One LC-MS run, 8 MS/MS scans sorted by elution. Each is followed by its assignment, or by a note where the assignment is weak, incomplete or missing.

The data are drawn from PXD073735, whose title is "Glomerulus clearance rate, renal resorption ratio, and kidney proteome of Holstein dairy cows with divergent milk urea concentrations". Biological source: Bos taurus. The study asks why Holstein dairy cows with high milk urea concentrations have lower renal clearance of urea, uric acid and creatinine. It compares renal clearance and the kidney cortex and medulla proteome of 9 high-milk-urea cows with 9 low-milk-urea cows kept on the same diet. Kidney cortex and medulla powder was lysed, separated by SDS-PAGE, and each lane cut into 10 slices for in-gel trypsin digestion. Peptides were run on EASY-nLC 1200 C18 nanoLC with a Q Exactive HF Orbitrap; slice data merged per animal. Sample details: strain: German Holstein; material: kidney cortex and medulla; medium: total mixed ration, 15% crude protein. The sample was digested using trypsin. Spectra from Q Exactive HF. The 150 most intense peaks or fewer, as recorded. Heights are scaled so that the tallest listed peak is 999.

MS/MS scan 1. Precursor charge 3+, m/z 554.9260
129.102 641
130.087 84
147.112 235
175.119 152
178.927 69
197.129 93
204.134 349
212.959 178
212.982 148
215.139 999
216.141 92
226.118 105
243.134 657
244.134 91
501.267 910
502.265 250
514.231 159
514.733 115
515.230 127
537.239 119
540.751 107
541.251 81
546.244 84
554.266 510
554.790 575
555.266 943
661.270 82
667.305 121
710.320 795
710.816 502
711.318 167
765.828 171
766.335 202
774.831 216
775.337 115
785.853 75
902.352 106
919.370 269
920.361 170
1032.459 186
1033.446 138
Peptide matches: {"LESGDKSSQNDPAEGK as its M+1 isotope": "90%"}
Modifications: none
Molecular formula: C66H108N20O30
Backbone bonds with an ion: 5 of 15
Source protein: THUMP domain-containing protein 1 (THUMPD1, Q24K03)
Order not fixed by the main ion series: L1-E2, S3-K6, S7-D11, P12-E14
Assignments: 129.102 [y1-H2O]; 130.087 [y1-NH3]; 147.112 [y1]; 204.134 [y2]; 215.139 [a2]; 216.141 [a2 iso1]; 243.134 [b2]; 501.267 [y5]; 502.265 [y5 iso1]; 710.320 [y14^2]; 710.816 [y14^2 iso1]; 711.318 [y14^2 iso2]; 765.828 [y15-H2O^2]; 766.335 [y15-NH3^2]; 1032.459 [y10]

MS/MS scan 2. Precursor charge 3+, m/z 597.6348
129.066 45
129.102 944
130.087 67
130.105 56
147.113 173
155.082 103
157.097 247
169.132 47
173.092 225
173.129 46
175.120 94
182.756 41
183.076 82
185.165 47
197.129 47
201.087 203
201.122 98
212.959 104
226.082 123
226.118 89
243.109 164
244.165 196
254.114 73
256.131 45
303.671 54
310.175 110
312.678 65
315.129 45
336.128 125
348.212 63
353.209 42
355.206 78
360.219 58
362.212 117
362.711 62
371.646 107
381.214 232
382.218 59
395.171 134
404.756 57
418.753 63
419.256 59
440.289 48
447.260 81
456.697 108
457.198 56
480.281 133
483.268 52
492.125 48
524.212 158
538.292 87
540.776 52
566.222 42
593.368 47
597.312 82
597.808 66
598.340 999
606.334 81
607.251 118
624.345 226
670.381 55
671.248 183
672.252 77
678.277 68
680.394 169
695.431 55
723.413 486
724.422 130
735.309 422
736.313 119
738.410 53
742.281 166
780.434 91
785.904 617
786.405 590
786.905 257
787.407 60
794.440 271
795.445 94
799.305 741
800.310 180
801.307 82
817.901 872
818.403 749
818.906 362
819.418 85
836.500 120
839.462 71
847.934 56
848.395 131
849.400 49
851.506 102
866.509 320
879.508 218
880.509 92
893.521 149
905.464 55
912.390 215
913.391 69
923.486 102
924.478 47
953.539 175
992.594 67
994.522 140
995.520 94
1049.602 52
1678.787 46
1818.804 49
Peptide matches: {"GVPTRPATVLGAM[Oxidation]EM[Dioxidation]GR": "85%"}
Modifications: oxidation on M13 and dioxidation on M15
Molecular formula: C73H127N23O25S2
Backbone bonds with an ion: 9 of 16
Order not fixed by the main ion series: G1-V2, P3-T8, M15-G16
Assignments: 129.102 [a2]; 130.105 [a2 iso1]; 157.097 [b2]; 175.120 [y1]; 336.128 [y5^2]; 355.206 [int. PTR]; 371.646 [y6^2]; 395.171 [y3]; 456.697 [y8^2]; 457.198 [y8^2 iso1]; 524.212 [y4]; 607.251 [y5-CH4SO]; 624.345 [int. PTRPAT]; 671.248 [y5]; 672.252 [y5 iso1]; 735.309 [y7-CH4SO]; 736.313 [y7-CH4SO iso1]; 742.281 [y6]; 780.434 [b8]; 785.904 [y15-CH4SO^2]; 786.405 [y15-CH4SO^2 iso1]; 786.905 [y15-CH4SO^2 iso2]; 787.407 [y15-CH4SO^2 iso3]; 799.305 [y7]; 800.310 [y7 iso1]; 801.307 [y7 iso2]; 817.901 [y15^2]; 818.403 [y15^2 iso1]; 818.906 [y15^2 iso2]; 848.395 [y8-CH4SO]; 849.400 [y8-CH4SO iso1]; 851.506 [a9]; 879.508 [b9]; 880.509 [b9 iso1]; 912.390 [y8]; 913.391 [y8 iso1]; 992.594 [b10]; 1049.602 [b11]

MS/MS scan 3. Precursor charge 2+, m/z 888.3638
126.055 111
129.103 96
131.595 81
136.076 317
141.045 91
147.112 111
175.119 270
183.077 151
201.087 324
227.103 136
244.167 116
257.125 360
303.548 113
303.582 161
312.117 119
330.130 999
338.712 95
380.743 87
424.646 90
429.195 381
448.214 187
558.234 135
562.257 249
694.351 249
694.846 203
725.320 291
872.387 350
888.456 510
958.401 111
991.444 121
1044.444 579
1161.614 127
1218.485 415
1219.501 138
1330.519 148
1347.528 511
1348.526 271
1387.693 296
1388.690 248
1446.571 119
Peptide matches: {"[Formyl]-TAEVEC[Propionamide]GDFYNTGDR": "90%"}
Modifications: formylation on the N-terminus and propionamide on C6
Molecular formula: C73H106N20O30S
Backbone bonds with an ion: 10 of 14
Source protein: Acyl-coenzyme A synthetase ACSM1, mitochondrial (ACSM1, Q9BEA2)
Order not fixed by the main ion series: T1-A2, G7-D8, T12-D14
Assignments: 136.076 [Imm-Y]; 175.119 [y1]; 183.077 [b2-H2O]; 201.087 [b2]; 312.117 [b3-H2O]; 330.130 [b3]; 429.195 [b4]; 448.214 [y4]; 558.234 [b5]; 562.257 [y5]; 725.320 [y6]; 872.387 [y7]; 1044.444 [y9]; 1218.485 [y10]; 1347.528 [y11]; 1348.526 [y11 iso1]

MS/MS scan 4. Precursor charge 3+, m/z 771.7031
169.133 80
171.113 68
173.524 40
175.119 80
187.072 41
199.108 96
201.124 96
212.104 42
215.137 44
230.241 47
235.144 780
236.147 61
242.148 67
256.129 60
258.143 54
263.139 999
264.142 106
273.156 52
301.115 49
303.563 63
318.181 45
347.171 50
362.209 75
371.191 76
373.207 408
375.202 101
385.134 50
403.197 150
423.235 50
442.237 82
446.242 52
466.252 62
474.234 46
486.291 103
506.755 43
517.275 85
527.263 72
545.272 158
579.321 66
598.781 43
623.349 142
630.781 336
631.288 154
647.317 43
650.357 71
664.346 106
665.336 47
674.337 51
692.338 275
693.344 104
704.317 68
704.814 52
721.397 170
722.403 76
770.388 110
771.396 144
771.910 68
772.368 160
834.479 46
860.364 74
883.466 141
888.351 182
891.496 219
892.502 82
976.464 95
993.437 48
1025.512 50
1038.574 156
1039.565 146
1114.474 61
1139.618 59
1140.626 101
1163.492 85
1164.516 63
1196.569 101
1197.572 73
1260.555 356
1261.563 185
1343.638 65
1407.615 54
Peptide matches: {"VYVPTGFAAFPC[Trioxidation]ELM[Oxidation]HLPEK": "90%"}
Modifications: trioxidation on C12 and oxidation on M15
Molecular formula: C106H157N23O31S2
Backbone bonds with an ion: 10 of 19
Source protein: Epoxide hydrolase 1 (EPHX1, A0A3Q1M9R4)
Order not fixed by the main ion series: V1-Y2, P4-A9, L14-M15, P18-K20
Assignments: 171.113 [int. PT-CO]; 199.108 [int. PT]; 235.144 [a2]; 236.147 [a2 iso1]; 256.129 [int. PTG]; 258.143 [y2-H2O]; 263.139 [b2]; 264.142 [b2 iso1]; 347.171 [int. GFAA]; 362.209 [b3]; 373.207 [y3]; 403.197 [int. PTGF]; 442.237 [y7^2]; 474.234 [int. PTGFA]; 486.291 [y4]; 506.755 [y8^2]; 545.272 [int. PTGFAA]; 598.781 [y10-CH4SO^2]; 623.349 [y5]; 630.781 [y10^2]; 631.288 [y10^2 iso1]; 704.317 [y11^2]; 704.814 [y11^2 iso1]; 883.466 [y7]; 1163.492 [y9]; 1260.555 [y10]; 1261.563 [y10 iso1]; 1407.615 [y11]

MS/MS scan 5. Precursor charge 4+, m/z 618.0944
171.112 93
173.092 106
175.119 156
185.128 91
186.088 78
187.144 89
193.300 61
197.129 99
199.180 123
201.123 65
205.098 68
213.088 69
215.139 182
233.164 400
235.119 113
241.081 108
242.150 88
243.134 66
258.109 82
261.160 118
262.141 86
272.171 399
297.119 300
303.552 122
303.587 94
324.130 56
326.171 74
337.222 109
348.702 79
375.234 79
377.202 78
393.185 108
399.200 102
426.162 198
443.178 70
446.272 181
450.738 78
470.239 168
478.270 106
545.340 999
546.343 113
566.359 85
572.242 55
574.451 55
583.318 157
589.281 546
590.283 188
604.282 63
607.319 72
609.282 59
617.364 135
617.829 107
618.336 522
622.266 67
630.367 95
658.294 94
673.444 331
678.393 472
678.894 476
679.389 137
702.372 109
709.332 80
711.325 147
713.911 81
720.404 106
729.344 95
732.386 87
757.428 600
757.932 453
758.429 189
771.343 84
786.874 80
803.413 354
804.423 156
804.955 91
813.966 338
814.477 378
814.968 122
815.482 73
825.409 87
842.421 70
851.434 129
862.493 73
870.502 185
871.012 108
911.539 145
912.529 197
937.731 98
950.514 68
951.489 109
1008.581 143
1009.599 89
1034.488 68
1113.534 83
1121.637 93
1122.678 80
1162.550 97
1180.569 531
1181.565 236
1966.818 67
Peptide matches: {"EGQELTALLSAPHIQALLLAHDK as its M+1 isotope": "99%"}
Modifications: none
Molecular formula: C110H182N30O34
Backbone bonds with an ion: 12 of 22
Source protein: Protein PALS1 (PALS1, A0A3Q1LY00)
Order not fixed by the main ion series: E1-T6, P12-I14, Q15-L17, D22-K23
Assignments: 262.141 [y2]; 297.119 [b3-H2O]; 324.130 [int. AHD]; 348.702 [y6^2]; 393.185 [int. SAPH]; 399.200 [y3]; 426.162 [b4-H2O]; 470.239 [y4]; 583.318 [y5]; 658.294 [b6]; 678.393 [y12^2]; 678.894 [y12^2 iso1]; 711.325 [b7-H2O]; 713.911 [y13^2]; 729.344 [b7]; 757.428 [y14^2]; 757.932 [y14^2 iso1]; 758.429 [y14^2 iso2]; 804.955 [y15-H2O^2]; 813.966 [y15^2]; 825.409 [b8-NH3]; 842.421 [b8]; 870.502 [y16^2]; 1008.581 [y9]

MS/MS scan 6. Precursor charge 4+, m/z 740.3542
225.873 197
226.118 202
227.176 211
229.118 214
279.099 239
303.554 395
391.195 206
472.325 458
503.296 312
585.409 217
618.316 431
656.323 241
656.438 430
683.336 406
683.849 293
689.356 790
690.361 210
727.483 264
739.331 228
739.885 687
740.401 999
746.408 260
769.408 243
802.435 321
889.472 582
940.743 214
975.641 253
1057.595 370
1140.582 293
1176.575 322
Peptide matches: {"NYQVAYPDC[Propionamide]SPVM[Oxidation]ILSEASLADLNTR as its M+1 isotope": "40%", "N[Deamidated]YQVAYPDC[Propionamide]SPVM[Oxidation]ILSEASLADLNTR": "15%"}
The 1 Da shift has two readings: isotope or deamidation.
Assignments (top candidate): 391.195 [int. YQV]; 503.296 [y4]; 618.316 [y5]; 689.356 [y6]; 690.361 [y6 iso1]; 802.435 [y7]; 889.472 [y8]; 1176.575 [y11]

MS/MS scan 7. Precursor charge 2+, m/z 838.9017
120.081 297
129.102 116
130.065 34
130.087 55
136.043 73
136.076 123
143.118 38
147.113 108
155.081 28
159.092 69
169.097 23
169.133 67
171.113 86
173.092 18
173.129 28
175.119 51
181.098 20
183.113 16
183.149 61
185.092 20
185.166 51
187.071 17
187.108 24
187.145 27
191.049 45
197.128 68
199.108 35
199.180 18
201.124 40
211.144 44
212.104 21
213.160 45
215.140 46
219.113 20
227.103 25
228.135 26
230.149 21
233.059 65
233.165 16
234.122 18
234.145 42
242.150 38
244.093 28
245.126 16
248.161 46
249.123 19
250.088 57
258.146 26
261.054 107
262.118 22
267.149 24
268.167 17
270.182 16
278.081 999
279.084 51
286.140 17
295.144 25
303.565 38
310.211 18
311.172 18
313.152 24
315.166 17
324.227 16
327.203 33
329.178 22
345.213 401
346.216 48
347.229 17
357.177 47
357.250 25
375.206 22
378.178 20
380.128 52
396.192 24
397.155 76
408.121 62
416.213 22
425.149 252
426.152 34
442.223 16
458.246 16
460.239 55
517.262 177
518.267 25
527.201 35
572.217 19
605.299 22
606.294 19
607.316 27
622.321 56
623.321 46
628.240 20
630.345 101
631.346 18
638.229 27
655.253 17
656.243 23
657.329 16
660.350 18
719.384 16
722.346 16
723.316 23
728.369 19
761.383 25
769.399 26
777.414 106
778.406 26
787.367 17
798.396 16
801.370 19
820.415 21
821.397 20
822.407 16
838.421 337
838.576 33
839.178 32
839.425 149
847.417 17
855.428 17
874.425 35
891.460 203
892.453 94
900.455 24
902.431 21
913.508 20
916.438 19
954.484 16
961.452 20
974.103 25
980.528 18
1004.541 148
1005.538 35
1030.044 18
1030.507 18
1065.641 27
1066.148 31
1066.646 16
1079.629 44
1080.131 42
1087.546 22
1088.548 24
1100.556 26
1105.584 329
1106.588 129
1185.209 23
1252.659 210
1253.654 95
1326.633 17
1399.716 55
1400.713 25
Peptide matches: {"M[Dioxidation]NFFTLNFLGDPTK": "85%"}
Modifications: dioxidation on M1
Molecular formula: C77H113N17O23S
Backbone bonds with an ion: 12 of 13
Source protein: Carboxylic ester hydrolase (BREH1, F6RL89)
Order not fixed by the main ion series: M1-N2
Assignments: 120.081 [Imm-F]; 129.102 [y1-H2O]; 130.087 [y1-NH3]; 136.043 [a1]; 143.118 [int. LG-CO]; 147.113 [y1]; 171.113 [int. LG]; 181.098 [int. PT-H2O]; 187.145 [int. TL-CO]; 197.128 [int. TL-H2O]; 199.108 [int. PT]; 215.140 [int. TL]; 228.135 [int. LN]; 230.149 [y2-H2O]; 234.122 [int. NF-CO]; 248.161 [y2]; 249.123 [int. FT]; 250.088 [a2]; 261.054 [b2-NH3]; 262.118 [int. NF]; 267.149 [int. FF-CO]; 278.081 [b2]; 279.084 [b2 iso1]; 286.140 [int. LGD]; 295.144 [int. FF]; 327.203 [y3-H2O]; 345.213 [y3]; 346.216 [y3 iso1]; 375.206 [int. LNF]; 378.178 [int. FFT-H2O]; 396.192 [int. FFT]; 397.155 [a3]; 408.121 [b3-NH3]; 425.149 [b3]; 426.152 [b3 iso1]; 460.239 [y4]; 517.262 [y5]; 518.267 [y5 iso1]; 572.217 [b4]; 630.345 [y6]; 631.346 [y6 iso1]; 655.253 [b5-H2O]; 656.243 [b5-NH3]; 777.414 [y7]; 874.425 [y8-NH3]; 891.460 [y8]; 1004.541 [y9]; 1005.538 [y9 iso1]; 1105.584 [y10]; 1106.588 [y10 iso1]; 1252.659 [y11]; 1253.654 [y11 iso1]; 1399.716 [y12]; 1400.713 [y12 iso1]

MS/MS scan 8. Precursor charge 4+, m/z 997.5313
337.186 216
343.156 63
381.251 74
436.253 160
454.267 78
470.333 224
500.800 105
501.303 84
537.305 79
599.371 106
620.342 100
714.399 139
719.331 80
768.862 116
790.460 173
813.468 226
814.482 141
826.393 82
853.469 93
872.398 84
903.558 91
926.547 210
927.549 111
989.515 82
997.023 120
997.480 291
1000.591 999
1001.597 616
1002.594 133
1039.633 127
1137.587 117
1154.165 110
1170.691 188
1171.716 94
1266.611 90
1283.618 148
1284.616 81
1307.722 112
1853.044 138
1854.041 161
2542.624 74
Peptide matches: {"SAQDDIFTQAVNM[Oxidation]AGLPAVSVPVALSSQGLPIGLQFIGR as its M+3 isotope": "55%"}
Assignments: 381.251 [int. LPAV]; 454.267 [int. PAVSV]; 500.800 [y9^2]; 501.303 [y9^2 iso1]; 620.342 [y5]; 790.460 [y7]; 903.558 [y8]; 1000.591 [y9]; 1001.597 [y9 iso1]; 1002.594 [y9 iso2]; 1170.691 [y11]; 1853.044 [y18]; 1854.041 [y18 iso1]